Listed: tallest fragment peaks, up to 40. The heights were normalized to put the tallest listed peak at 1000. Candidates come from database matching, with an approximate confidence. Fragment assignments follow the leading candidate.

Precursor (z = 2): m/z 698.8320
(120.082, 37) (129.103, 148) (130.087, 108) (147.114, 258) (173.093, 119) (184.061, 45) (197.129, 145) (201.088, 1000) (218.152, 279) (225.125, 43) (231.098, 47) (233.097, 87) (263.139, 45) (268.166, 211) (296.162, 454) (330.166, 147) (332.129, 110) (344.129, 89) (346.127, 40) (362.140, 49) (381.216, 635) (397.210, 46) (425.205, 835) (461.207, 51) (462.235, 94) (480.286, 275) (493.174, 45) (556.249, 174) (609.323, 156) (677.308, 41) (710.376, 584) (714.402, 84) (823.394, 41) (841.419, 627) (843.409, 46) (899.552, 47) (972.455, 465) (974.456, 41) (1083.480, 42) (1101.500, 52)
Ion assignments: 147.11 -> y1 | 218.15 -> y2 | 381.22 -> y3 | 480.29 -> y4 | 609.32 -> y5 | 710.38 -> y6 | 841.42 -> y7 | 972.46 -> y8 | 1101.50 -> y9 | 225.13 -> b2 | 296.16 -> b3 | 425.21 -> b4 | 556.25 -> b5 | 129.10 -> y1-H2O | 130.09 -> y1-NH3 | 1083.48 -> y9-H2O | 197.13 -> a2 | 268.17 -> a3 | 397.21 -> a4 | 173.09 -> int(AE-CO) | 201.09 -> int(AE) | 231.10 -> int(TE) | 233.10 -> int(MT) | 263.14 -> int(VY) | 330.17 -> int(TEV) | 332.13 -> int(AEM) | 344.13 -> int(MTE-H2O) | 362.14 -> int(MTE) | 461.21 -> int(MTEV)
Interpretation: [-17.0265]-QLAEMMTEVYAK [0.99]
Mods: cyclisation to pyroglutamate on the N-terminus; Molecular formula: C61H97N13O20S2; Error: +5.7 ppm; Explained intensity: 93%; Measured neutral mass: 1395.649 Da

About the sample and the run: The specimen is from Arabidopsis thaliana. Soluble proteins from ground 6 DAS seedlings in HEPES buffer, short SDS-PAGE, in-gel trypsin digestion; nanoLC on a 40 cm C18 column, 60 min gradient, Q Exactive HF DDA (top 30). The sample: strain: Col-0; genotype: wild type; material: seedlings (cotyledons); treatment: lincomycin; time: 6 days after sowing; extract: soluble protein fraction. Proteolysis: trypsin.